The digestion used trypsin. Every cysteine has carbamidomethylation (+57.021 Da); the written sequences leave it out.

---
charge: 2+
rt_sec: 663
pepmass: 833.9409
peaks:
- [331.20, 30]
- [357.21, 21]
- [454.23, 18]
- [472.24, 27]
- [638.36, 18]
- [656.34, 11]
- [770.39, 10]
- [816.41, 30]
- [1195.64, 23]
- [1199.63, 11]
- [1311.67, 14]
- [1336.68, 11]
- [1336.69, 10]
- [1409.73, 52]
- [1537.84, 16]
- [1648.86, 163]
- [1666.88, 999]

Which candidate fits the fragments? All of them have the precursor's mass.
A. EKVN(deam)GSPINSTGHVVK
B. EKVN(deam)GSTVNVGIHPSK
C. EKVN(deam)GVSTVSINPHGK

Option B. The matched b and y ions number 5 for A, 10 for B and 6 for C.

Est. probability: 0.99
Interpreted peaks: 331.20 y3; 357.21 b3; 454.23 b4-H2O; 472.24 b4; 638.36 y6; 816.41 b8; 1195.64 y12; 1199.63 b12; 1336.69 b13; 1409.73 y14; 1537.84 y15; 1666.88 precursor